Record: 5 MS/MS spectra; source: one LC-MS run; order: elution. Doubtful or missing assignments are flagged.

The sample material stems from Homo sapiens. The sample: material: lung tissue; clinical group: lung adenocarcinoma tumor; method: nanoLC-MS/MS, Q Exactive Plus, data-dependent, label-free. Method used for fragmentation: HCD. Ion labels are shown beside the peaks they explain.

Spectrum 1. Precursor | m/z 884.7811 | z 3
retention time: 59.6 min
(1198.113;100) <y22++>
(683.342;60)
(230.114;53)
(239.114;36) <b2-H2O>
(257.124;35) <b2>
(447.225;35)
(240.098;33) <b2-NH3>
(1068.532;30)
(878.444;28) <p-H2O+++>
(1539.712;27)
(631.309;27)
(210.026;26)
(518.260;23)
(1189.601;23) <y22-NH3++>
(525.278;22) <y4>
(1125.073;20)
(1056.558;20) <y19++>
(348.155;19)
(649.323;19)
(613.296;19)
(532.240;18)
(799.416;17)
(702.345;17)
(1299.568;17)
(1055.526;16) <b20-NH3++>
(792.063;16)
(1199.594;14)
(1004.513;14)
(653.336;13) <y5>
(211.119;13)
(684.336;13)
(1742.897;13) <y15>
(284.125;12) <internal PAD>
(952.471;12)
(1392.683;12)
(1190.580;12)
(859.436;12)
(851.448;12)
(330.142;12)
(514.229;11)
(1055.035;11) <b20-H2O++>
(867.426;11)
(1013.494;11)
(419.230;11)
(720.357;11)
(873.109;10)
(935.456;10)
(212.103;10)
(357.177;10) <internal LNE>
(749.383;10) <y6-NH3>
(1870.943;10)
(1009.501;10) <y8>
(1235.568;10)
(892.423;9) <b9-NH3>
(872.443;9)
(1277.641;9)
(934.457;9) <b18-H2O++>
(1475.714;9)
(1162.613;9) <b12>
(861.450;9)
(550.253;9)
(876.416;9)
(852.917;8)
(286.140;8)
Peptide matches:
1) QQPADAAARPGVHETLNEIQHQLQ with an M+1 precursor, probability 0.90
Monoisotopic mass: 2650.3212 Da
Intensity explained: 36%
Cleavages seen: 7 of 23
Observed mass: 2651.321 Da (M+1 peak)
Order not shown by the fragments: P3-D5, A6-R9, P10-V12, H13-L16, N17-I19, H21-Q24

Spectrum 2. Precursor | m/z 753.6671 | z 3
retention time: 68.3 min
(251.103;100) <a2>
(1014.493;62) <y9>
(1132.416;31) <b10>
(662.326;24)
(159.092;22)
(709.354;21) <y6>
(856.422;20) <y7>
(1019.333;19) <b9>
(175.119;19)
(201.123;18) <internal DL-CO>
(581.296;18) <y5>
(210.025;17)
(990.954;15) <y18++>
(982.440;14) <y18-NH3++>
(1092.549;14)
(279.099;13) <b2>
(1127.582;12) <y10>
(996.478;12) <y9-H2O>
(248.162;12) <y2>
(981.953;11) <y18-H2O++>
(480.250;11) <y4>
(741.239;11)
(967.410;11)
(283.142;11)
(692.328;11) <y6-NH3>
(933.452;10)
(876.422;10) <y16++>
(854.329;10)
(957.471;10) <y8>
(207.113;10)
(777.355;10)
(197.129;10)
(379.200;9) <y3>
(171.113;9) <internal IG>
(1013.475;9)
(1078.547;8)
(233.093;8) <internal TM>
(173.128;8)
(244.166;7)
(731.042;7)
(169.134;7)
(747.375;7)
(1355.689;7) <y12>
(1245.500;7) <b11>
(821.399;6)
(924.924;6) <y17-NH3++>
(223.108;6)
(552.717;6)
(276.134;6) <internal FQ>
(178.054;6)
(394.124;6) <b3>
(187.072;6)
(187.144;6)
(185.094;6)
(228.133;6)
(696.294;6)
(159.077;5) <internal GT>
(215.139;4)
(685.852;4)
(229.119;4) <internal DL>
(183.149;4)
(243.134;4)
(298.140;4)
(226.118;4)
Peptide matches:
1) DYDNDGSHDLIGTFQTTMTK, probability 0.99
Monoisotopic mass: 2257.9797 Da
Intensity explained: 61%
Cleavages seen: 14 of 19
Observed mass: 2257.979 Da
Order not shown by the fragments: D1-Y2, D5-H8, T19-K20

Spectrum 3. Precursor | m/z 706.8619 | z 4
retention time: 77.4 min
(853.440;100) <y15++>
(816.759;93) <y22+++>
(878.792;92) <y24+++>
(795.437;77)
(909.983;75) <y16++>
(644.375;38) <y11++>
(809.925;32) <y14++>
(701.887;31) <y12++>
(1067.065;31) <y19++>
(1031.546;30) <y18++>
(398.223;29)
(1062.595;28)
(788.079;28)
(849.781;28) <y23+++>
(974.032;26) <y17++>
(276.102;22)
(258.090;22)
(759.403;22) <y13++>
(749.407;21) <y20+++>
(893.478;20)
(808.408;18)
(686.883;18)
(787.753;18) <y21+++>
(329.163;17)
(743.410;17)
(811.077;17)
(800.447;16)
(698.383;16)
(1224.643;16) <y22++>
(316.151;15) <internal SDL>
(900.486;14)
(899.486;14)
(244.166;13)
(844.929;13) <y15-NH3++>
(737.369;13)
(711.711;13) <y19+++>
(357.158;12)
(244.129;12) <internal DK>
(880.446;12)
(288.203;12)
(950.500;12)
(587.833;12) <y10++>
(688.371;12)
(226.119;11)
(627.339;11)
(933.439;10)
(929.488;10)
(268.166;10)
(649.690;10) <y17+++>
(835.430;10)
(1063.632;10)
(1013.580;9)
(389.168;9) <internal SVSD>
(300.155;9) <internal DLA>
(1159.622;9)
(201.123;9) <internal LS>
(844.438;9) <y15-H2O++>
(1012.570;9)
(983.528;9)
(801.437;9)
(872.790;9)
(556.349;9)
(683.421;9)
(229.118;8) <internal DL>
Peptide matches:
1) (+43.01)-M(+15.99)SVSDLADKLSTDDLNSLIAHAHRR, probability 0.90
Monoisotopic mass: 2823.3934 Da
Intensity explained: 56%
Cleavages seen: 15 of 24
Observed mass: 2823.418 Da
Order not shown by the fragments: N16-R25

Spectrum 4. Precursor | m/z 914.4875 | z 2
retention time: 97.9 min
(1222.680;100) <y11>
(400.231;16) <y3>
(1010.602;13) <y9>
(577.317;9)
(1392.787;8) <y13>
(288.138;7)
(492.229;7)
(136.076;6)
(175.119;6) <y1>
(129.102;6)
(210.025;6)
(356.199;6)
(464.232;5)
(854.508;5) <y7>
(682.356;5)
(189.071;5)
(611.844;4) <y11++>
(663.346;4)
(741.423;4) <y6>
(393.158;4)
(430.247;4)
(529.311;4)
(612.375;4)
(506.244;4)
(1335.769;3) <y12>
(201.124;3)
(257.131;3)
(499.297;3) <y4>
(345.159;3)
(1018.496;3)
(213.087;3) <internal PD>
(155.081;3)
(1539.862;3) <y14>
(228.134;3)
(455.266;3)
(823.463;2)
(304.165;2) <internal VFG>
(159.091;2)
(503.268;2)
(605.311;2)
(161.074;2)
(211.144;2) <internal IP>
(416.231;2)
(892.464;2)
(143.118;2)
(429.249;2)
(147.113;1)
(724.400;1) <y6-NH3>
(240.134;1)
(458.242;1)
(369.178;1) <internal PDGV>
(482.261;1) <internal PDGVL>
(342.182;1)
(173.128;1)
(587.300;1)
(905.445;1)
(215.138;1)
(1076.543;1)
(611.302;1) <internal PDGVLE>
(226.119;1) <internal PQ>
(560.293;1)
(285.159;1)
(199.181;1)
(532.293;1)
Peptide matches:
1) (+42.01)-M(+15.99)VFGIPDGVLELVPQR, probability 0.99
Monoisotopic mass: 1826.9601 Da
Intensity explained: 56%
Cleavages seen: 10 of 15
Observed mass: 1826.960 Da
Order not shown by the fragments: M1-V2, P6-D7, G8-V9, E11-L12, P14-Q15

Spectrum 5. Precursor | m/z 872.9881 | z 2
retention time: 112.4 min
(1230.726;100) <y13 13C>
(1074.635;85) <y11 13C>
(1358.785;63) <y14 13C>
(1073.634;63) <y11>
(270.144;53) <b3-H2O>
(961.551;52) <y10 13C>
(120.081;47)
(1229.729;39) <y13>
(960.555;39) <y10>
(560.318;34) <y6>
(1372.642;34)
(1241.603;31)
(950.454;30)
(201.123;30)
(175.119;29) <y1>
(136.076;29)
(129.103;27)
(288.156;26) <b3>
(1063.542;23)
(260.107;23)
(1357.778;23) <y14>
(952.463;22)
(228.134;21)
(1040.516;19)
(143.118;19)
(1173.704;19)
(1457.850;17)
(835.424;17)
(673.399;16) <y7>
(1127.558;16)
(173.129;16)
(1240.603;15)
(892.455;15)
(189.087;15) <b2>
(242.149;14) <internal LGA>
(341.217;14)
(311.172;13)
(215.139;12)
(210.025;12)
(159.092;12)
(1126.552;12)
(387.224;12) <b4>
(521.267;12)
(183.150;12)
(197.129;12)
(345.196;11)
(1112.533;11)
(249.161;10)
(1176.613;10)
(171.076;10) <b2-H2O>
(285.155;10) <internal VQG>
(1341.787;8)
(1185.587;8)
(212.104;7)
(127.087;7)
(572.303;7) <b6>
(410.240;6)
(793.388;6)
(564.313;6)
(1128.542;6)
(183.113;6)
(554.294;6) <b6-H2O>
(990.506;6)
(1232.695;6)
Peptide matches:
1) TSVVQGVLSSLLGSLGAR with an M+1 precursor, probability 0.80
2) TSVVQ(+0.98)GVLSSLLGSLGAR, probability 0.10
Either deamidation, or the instrument picked a heavier isotope.
Observed mass: 1743.962 Da (M+1 peak)